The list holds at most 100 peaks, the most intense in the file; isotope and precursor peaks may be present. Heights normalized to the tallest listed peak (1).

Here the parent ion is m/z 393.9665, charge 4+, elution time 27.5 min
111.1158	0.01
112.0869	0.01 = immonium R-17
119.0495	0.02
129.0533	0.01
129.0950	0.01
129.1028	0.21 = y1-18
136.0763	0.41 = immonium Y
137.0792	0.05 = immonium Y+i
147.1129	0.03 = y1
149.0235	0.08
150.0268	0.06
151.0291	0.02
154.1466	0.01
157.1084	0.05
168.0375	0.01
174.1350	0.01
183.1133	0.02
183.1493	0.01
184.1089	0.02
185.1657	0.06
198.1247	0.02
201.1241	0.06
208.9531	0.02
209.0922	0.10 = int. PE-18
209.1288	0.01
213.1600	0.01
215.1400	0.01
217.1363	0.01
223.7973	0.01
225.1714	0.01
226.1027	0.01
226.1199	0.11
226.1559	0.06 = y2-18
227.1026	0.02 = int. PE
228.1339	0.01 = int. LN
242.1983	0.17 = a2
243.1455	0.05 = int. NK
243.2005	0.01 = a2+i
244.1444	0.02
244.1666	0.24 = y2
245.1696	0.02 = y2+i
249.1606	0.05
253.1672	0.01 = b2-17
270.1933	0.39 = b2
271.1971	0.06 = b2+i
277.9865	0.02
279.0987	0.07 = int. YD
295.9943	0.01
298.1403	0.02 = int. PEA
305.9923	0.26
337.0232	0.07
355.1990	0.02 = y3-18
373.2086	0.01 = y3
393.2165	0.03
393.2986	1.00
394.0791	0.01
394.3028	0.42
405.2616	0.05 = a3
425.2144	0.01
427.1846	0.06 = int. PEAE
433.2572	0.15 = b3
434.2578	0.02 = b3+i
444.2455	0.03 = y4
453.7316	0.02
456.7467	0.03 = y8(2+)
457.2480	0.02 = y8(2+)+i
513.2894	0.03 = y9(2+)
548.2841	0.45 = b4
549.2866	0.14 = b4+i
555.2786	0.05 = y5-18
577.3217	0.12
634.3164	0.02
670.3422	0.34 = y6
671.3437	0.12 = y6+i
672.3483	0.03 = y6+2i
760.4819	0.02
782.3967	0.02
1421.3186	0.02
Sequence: RIYDLNKPEAEPK
Chance of being right: 99%
Modified residues: none
Formula: C70H113N19O22
Theoretical neutral mass: 1571.8308 Da
Error: +3.9 ppm
Backbone bonds with an ion: 9 of 12
From protein: Serine-threonine kinase receptor-associated protein (STRAP, Q9Y3F4)
Organism: Homo sapiens
Order taken from the database: R1-I2, N6-K7, P8-E9

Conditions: In terms of species, the sample is from Homo sapiens. The spectra were recorded with HCD fragmentation.